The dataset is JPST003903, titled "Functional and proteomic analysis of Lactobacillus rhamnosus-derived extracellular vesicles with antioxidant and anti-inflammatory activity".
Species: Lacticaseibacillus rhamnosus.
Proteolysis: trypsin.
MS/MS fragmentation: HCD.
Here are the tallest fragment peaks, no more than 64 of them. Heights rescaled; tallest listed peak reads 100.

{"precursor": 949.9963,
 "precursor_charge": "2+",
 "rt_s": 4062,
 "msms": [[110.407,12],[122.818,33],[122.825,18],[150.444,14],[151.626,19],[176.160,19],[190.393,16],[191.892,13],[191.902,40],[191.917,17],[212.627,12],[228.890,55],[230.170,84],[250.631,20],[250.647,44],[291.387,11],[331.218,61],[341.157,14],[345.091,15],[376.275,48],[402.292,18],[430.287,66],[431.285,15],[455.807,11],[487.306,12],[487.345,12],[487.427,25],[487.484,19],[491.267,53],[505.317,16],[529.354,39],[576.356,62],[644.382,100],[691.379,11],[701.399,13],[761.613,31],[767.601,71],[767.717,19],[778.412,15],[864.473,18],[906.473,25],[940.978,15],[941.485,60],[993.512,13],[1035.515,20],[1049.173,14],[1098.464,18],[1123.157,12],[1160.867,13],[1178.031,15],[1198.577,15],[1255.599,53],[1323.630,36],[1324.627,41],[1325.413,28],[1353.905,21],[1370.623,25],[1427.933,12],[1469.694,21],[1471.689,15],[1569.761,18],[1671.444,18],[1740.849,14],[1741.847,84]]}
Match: (tmt)-TVVN(deam)GYEQSDAEK(tmt)
Estimated confidence: 0.99
Mass error: +5.6 ppm
Share of listed intensity explained: 49%
Cleavages seen: 12 of 12
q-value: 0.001
Residues the ladder does not order: none
Ions assigned: 376.275 -> y1, 505.317 -> y2, 576.356 -> y3, 691.379 -> y4, 778.412 -> y5, 906.473 -> y6, 1035.515 -> y7, 1198.577 -> y8, 1255.599 -> y9, 1370.623 -> y10, 1469.694 -> y11, 331.218 -> b1, 430.287 -> b2, 529.354 -> b3, 644.382 -> b4, 701.399 -> b5, 864.473 -> b6, 993.512 -> b7, 1323.630 -> b10, 487.306 -> y2-18, 402.292 -> a2, 940.978 -> p-18^2+, 941.485 -> p-17^2+, 230.170 -> cleaved tag, 1324.627 -> b10 iso1